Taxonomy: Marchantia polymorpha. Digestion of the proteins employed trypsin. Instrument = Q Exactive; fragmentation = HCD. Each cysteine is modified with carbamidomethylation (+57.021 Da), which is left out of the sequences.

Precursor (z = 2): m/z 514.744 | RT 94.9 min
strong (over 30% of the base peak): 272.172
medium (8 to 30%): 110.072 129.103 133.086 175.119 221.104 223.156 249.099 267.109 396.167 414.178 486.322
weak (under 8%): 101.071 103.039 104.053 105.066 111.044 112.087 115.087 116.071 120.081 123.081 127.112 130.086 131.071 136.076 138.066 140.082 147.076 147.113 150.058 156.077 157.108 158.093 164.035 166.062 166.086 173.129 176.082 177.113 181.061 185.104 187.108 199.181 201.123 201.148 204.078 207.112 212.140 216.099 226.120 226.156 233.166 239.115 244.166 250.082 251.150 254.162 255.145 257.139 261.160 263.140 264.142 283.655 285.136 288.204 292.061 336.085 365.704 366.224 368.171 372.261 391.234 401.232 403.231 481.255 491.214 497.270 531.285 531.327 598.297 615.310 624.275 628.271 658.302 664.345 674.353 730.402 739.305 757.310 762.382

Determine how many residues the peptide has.
It contains 8 residues.

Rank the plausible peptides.
* EHFIDDPR, very likely

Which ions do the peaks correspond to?
110.07: imm(H); 112.09: imm(R-NH3); 120.08: imm(F); 157.11: y1-H2O; 158.09: y1-NH3; 175.12: y1; 233.17: int. FI-CO; 239.12: a2; 249.10: b2-H2O; 254.16: y2-H2O; 255.15: y2-NH3; 257.14: int. HF-CO; 261.16: int. FI; 267.11: b2; 272.17: y2; 285.14: int. HF; 396.17: b3-H2O; 414.18: b3; 491.21: int. FIDD; 615.31: y5; 624.28: b5-H2O; 739.31: b6-H2O; 757.31: b6; 762.38: y6

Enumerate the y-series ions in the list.
y1, y2, y5 and y6.

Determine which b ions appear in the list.
b2, b3 and b6.

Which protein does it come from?
BAT2 N-terminal domain-containing protein (AXG93_4291s1000, A0A176VQG3), residues 429 to 436; number of other genes with the same peptide: 1.